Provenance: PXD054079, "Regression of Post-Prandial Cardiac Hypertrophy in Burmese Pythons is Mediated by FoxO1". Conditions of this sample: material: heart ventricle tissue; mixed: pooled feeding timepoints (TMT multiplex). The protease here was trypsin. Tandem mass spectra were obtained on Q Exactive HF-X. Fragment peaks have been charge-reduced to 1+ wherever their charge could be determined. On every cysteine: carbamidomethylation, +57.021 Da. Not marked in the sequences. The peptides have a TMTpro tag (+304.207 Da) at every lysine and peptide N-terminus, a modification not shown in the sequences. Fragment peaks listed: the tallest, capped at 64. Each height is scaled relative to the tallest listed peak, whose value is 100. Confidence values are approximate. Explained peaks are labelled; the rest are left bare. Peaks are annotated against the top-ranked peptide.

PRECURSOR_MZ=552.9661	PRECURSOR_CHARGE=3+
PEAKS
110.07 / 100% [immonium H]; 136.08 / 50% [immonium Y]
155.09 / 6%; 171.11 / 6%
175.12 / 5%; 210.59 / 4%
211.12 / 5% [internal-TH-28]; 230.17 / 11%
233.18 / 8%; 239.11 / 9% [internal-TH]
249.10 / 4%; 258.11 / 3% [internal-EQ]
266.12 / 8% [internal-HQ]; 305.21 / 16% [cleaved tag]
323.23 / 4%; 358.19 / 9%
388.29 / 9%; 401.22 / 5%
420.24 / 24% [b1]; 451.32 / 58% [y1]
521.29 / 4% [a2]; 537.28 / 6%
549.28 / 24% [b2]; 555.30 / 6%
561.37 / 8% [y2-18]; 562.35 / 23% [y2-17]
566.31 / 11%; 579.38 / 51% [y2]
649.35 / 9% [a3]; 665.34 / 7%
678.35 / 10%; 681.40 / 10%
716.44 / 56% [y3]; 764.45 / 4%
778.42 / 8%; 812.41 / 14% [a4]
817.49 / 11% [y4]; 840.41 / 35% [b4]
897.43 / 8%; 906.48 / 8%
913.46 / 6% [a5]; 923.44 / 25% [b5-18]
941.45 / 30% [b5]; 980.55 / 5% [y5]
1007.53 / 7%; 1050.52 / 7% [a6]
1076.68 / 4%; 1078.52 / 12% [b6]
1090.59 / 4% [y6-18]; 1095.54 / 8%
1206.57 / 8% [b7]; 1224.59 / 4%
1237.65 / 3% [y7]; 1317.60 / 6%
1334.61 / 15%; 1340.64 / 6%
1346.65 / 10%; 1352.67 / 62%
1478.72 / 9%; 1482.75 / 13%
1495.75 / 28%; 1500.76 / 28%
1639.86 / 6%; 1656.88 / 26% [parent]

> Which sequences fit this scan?
DEQYTHQK [99%]